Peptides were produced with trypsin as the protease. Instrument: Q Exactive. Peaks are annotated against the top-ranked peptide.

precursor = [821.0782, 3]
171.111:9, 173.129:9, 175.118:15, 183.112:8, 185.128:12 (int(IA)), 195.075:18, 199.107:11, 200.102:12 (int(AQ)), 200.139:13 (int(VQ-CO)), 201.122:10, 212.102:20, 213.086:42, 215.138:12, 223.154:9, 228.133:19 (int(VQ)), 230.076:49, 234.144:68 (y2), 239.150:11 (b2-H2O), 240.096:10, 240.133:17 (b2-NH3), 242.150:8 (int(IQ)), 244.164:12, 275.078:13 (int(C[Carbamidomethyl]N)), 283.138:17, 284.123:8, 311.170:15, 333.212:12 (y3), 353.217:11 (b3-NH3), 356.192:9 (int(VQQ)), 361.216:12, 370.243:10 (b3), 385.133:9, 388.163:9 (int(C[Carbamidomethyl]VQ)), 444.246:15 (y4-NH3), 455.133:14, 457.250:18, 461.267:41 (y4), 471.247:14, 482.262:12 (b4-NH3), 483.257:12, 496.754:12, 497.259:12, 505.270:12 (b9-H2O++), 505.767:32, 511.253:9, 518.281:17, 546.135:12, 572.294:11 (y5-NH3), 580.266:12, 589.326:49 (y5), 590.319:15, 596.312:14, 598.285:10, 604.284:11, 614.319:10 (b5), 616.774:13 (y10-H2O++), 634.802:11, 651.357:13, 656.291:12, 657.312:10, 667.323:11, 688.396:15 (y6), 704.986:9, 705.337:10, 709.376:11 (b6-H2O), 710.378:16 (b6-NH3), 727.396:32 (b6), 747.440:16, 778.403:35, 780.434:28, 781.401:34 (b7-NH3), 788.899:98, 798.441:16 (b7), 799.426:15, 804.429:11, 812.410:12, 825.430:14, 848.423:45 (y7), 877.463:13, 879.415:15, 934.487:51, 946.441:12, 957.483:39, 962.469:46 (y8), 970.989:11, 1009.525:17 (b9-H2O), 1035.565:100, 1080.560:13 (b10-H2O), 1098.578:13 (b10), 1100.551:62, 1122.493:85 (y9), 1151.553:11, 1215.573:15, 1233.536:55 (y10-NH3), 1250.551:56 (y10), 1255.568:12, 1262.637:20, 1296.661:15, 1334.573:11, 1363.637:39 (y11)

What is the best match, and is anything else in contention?
QKLEDIAQTAIQC[Carbamidomethyl]NC[Carbamidomethyl]VQQVSK - near certain, 99%

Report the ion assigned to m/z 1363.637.
The peak at m/z 1363.637 belongs to y11, i.e. the last 11 residues (IQCNCVQQVSK), charge 1+.

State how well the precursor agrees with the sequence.
Calculation gives m/z 821.0773, hence an error of +1.1 ppm.